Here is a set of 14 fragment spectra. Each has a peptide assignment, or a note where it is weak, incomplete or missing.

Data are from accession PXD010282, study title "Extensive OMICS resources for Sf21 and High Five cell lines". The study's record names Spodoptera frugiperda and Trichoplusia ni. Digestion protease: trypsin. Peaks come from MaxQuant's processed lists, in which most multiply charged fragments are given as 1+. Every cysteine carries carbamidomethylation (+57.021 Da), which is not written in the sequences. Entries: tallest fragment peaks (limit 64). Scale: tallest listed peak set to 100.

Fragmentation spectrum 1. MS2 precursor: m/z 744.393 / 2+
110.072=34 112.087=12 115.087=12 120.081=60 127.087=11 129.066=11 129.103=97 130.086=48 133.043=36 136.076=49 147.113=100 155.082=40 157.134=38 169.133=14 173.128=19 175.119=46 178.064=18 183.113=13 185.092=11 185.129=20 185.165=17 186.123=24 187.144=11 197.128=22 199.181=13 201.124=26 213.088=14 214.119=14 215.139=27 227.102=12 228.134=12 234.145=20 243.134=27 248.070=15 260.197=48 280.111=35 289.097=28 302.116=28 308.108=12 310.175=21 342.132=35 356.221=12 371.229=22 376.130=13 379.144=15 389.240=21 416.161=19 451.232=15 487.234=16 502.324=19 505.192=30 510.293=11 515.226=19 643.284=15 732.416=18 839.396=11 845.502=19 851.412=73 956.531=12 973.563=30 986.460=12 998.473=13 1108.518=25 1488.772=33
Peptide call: no peptide assigned

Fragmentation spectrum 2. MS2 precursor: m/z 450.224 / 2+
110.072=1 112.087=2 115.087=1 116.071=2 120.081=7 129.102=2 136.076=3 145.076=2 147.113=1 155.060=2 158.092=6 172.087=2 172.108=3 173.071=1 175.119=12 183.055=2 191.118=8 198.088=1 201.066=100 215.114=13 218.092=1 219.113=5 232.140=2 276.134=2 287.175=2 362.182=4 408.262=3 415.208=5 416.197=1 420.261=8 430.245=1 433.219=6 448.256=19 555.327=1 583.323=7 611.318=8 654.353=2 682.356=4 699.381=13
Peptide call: unassigned

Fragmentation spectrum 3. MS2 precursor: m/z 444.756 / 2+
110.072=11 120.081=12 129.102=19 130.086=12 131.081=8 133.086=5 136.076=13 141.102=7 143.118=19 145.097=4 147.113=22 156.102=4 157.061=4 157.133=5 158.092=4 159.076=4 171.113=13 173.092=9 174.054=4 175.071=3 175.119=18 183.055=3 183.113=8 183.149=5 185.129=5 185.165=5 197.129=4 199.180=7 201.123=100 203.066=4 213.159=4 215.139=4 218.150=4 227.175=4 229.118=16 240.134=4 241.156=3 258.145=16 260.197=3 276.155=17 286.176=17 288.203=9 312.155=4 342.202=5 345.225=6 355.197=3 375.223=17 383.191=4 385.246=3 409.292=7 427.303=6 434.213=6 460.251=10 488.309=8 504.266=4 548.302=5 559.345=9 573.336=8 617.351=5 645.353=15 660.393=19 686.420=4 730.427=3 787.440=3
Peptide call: DLTAIVEK
Certainty: good, 95%
Alternative assignments: n/a
Modified residues: none
Formula: C39H69N9O14
Residues the ladder does not order: D1-L2
Labelled peaks:
y1-H2O	129.10
y1-NH3	130.09
internal TA-CO	145.10
y1	147.11
internal AI-CO	157.13
internal TA	173.09
internal AI	185.13
internal IV-CO	185.17
internal LT-H2O	197.13
a2	201.12
internal IV	213.16
internal LT	215.14
b2	229.12
y2-H2O	258.15
y2	276.16
internal LTA	286.18
b3-H2O	312.16
internal IVE	342.20
y3	375.22
b4-H2O	383.19
internal TAIV	385.25
y4	488.31
y5	559.35
y6	660.39

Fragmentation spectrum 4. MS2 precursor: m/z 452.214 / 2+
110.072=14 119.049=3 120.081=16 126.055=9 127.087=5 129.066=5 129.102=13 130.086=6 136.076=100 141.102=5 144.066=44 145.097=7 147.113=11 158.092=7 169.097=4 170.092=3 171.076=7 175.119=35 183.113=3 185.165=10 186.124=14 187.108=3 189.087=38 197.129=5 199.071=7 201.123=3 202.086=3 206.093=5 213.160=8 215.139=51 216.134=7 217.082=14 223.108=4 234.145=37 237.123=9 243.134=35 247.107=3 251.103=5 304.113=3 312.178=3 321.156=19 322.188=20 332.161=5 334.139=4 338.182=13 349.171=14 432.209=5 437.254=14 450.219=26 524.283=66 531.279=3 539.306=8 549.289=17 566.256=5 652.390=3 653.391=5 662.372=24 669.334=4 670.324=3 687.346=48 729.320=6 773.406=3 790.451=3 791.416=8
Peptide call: DTYSVYR
Certainty: good, 95%
Alternative assignments: n/a
Modified residues: none
Formula: C40H58N10O14
Residues the ladder does not order: D1-T2
Labelled peaks:
Y immonium	136.08
y1-NH3	158.09
internal SV-H2O	169.10
y1	175.12
internal SV	187.11
a2	189.09
b2-H2O	199.07
b2	217.08
internal YS-CO	223.11
internal YS	251.10
y2-NH3	321.16
y2	338.18
y3	437.25
y4	524.28
y5-H2O	669.33
y5-NH3	670.32
y5	687.35

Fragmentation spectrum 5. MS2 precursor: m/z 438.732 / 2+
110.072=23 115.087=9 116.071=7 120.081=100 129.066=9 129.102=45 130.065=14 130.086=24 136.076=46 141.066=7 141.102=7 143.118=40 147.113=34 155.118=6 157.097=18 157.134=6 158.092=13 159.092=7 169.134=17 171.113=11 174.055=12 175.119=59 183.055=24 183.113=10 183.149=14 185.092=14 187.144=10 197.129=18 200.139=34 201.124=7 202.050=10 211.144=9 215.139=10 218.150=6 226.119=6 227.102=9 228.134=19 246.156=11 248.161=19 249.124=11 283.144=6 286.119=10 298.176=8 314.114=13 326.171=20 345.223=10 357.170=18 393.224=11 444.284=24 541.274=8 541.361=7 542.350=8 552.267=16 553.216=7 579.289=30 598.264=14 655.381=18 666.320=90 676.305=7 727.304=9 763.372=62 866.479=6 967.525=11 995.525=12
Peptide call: LPSGEFAR
Certainty: good, 90%
Alternative assignments: n/a
Modified residues: none
Formula: C39H61N11O12
Residues the ladder does not order: G4-E5
Labelled peaks:
F immonium	120.08
y1-NH3	158.09
y1	175.12
a2	183.15
b2	211.14
y2	246.16
b3	298.18
y3	393.22
y5	579.29
y6	666.32
y7	763.37

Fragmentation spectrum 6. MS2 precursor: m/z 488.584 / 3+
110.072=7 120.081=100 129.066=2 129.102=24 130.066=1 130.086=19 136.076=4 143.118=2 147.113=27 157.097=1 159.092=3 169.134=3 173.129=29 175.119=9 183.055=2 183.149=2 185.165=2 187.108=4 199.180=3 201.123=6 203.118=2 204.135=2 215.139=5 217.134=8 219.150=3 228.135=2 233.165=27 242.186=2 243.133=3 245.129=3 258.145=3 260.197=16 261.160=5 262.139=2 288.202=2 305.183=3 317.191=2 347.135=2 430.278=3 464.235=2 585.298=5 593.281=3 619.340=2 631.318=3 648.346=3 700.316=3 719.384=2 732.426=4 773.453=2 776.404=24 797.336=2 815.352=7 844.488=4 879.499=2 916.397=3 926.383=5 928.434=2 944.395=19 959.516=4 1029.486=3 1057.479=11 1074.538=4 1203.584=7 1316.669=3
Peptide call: none found

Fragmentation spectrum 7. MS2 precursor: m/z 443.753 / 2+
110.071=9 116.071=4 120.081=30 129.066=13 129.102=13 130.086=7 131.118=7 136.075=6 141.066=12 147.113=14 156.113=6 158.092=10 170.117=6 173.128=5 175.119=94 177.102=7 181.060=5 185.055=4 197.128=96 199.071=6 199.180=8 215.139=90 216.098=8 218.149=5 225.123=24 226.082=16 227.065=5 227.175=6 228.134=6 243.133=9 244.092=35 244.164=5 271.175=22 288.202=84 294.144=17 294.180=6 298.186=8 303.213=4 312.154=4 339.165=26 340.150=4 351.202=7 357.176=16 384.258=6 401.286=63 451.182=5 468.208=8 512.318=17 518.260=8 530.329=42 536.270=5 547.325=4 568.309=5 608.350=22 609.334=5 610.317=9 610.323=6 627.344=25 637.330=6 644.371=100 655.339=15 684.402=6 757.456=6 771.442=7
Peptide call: ELNEIIR
Certainty: tentative, 55%
Alternative assignments: ELNELLR [tentative, 40%]
I/L variants: identical fragment masses.
Labelled peaks, taking the likeliest candidate:
y1-NH3	158.09
y1	175.12
internal II-CO	199.18
a2	215.14
internal NE-CO	216.10
b2-H2O	225.12
internal NE-H2O	226.08
internal II	227.18
internal LN	228.13
b2	243.13
internal NE	244.09
y2-NH3	271.18
y2	288.20
b3-H2O	339.17
b3-NH3	340.15
b3	357.18
y3-NH3	384.26
y3	401.29
b4-H2O	468.21
y4-H2O	512.32
y4	530.33
y5-NH3	627.34
y5	644.37
y6	757.46

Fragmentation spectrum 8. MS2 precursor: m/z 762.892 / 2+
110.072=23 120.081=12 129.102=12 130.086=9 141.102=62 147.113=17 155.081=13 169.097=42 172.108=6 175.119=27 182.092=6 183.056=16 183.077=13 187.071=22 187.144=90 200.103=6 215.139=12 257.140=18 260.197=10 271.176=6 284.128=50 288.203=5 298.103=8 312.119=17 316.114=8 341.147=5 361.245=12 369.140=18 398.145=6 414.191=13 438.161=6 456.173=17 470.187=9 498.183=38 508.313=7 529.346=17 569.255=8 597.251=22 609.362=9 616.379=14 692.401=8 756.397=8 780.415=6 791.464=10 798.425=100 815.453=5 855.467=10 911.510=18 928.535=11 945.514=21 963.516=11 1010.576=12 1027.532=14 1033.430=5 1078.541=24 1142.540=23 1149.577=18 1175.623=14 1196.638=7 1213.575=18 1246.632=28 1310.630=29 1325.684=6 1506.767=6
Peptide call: unidentified

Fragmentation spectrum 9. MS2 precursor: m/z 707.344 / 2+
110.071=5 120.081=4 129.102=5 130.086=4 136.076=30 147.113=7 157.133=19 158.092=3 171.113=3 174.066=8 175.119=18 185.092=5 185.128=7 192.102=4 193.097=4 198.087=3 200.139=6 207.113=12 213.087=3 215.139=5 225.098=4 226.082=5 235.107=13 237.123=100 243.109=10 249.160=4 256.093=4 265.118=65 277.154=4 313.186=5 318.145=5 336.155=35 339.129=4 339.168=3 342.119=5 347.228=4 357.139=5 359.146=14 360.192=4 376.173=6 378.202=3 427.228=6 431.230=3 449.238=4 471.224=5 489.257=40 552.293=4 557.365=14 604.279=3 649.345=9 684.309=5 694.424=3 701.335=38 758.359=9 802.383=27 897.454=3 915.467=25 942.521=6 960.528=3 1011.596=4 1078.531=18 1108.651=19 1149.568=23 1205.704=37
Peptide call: unassigned

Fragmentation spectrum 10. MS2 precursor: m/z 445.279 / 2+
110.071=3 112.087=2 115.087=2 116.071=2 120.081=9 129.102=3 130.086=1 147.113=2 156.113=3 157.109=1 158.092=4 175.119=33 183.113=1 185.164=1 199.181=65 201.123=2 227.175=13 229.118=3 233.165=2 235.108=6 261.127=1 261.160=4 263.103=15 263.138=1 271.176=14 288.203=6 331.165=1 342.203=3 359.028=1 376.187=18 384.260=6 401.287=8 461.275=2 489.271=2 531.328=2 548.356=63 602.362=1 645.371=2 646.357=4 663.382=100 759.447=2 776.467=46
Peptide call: ILDFLLR
Certainty: speculative, 35%
Alternative assignments: LLDFLIR [speculative, 35%]; LIDFLIR [speculative, 25%]
I/L variants: identical fragment masses.
Labelled peaks, taking the likeliest candidate:
R-NH3 immonium	112.09
F immonium	120.08
y1-H2O	157.11
y1-NH3	158.09
y1	175.12
a2	199.18
internal LD-CO	201.12
b2	227.18
internal LD	229.12
internal FL-CO	233.17
internal DF-CO	235.11
internal FL	261.16
internal DF	263.10
y2-NH3	271.18
y2	288.20
b3	342.20
internal LDF	376.19
y3-NH3	384.26
y3	401.29
a4	461.28
b4	489.27
y4-NH3	531.33
y4	548.36
y5-H2O	645.37
y5-NH3	646.36
y5	663.38
y6-NH3	759.45
y6	776.47

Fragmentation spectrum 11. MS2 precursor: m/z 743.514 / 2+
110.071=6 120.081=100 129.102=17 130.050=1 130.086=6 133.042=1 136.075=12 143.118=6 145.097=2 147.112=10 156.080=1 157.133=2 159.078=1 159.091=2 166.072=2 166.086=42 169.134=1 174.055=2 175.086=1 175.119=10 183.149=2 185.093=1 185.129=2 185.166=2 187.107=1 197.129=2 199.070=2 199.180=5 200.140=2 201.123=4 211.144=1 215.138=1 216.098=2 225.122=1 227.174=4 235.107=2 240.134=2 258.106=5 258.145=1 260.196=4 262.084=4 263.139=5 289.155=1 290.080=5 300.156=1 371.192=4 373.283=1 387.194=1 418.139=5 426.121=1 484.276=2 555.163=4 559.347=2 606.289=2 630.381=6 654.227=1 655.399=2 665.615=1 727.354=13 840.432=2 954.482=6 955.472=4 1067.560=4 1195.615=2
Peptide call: unidentified

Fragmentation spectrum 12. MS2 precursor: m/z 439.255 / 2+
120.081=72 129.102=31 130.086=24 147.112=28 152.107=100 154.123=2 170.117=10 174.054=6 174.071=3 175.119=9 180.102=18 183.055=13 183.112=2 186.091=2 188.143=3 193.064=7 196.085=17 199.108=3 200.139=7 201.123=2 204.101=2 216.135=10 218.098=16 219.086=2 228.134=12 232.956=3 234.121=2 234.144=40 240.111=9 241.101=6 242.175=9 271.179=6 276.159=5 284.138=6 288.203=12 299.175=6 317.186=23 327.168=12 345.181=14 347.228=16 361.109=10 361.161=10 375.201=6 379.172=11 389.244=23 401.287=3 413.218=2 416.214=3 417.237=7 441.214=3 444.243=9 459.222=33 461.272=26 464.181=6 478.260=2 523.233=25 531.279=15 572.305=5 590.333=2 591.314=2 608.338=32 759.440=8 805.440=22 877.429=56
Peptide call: unidentified

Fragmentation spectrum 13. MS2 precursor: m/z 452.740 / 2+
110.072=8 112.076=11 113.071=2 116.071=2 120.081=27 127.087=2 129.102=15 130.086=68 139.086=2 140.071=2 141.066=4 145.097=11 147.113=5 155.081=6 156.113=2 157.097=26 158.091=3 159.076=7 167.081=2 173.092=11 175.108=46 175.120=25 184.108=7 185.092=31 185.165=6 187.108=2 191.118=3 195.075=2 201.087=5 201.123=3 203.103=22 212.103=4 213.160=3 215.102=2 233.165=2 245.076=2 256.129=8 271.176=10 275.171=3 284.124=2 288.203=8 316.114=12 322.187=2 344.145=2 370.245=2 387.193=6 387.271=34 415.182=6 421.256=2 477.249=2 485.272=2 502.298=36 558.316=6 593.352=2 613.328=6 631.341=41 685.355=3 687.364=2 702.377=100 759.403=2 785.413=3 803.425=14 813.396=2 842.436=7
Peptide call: TTAEDVIR
Certainty: firm, 99%
Alternative assignments: n/a
Modified residues: none
Formula: C37H65N11O15
Residues the ladder does not order: none
Labelled peaks:
internal TA-CO	145.10
internal TA-H2O	155.08
y1-NH3	158.09
internal TA	173.09
a2	175.11
y1	175.12
b2-H2O	185.09
internal VI-CO	185.17
internal DV-CO	187.11
internal AE	201.09
b2	203.10
internal VI	213.16
internal DV	215.10
internal ED	245.08
b3-H2O	256.13
y2-NH3	271.18
y2	288.20
internal AED	316.11
internal EDV	344.15
y3-NH3	370.25
y3	387.27
internal AEDV	415.18
y4-NH3	485.27
y4	502.30
y5-H2O	613.33
y5	631.34
y6-NH3	685.36
y6	702.38
y7-H2O	785.41
y7	803.43

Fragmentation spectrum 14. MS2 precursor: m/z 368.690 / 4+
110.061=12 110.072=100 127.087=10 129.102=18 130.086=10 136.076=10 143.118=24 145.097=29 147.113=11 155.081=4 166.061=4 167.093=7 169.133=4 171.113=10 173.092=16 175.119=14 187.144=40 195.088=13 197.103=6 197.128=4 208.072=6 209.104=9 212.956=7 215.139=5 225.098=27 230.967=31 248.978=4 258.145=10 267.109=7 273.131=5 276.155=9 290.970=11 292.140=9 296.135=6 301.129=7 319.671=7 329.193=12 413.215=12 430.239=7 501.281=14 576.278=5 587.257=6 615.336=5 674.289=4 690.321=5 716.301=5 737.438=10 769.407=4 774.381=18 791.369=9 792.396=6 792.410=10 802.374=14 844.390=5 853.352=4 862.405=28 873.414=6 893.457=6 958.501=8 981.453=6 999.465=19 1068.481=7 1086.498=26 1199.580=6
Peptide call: not identified